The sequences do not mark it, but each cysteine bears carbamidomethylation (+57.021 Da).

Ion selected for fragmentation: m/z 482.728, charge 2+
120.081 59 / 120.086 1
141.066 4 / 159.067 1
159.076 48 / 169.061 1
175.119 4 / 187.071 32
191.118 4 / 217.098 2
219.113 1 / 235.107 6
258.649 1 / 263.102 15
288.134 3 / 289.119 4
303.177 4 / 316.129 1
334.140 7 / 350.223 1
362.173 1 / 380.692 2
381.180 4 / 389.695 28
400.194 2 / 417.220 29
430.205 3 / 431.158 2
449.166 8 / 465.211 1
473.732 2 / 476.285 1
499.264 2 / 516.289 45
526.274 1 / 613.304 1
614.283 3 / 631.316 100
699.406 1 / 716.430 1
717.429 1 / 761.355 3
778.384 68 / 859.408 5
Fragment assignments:
* 175.119 = y1
* 303.177 = y2
* 417.220 = y3
* 516.289 = y4
* 258.649 = y4(2+)
* 631.316 = y5
* 778.384 = y6
* 389.695 = y6(2+)
* 187.071 = b2
* 334.140 = b3
* 449.166 = b4
* 400.194 = y3-NH3
* 499.264 = y4-NH3
* 613.304 = y5-H2O
* 614.283 = y5-NH3
* 761.355 = y6-NH3
* 380.692 = y6-H2O(2+)
* 381.180 = y6-NH3(2+)
* 169.061 = b2-H2O
* 316.129 = b3-H2O
* 431.158 = b4-H2O
* 159.076 = a2
* 191.118 = int(AF-CO)
* 219.113 = int(AF)
* 235.107 = int(FD-CO)
* 263.102 = int(FD)
* 362.173 = int(FDV)
* 120.081 = immonium F
Peptide: DAFDVNQR 0.99
Modified residues: none
Chemical formula: C40H61N13O15
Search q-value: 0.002
From protein: Pre-mRNA-splicing factor cwf28 (cwf28, O43031)
Location: 214-221
Species: Schizosaccharomyces pombe

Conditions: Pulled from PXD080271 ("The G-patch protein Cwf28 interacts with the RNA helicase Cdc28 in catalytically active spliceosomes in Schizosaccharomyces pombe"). Organism of origin: Schizosaccharomyces pombe. Protein digestion was performed with trypsin. Instrument used: LTQ Orbitrap Elite. Fragmentation used: HCD.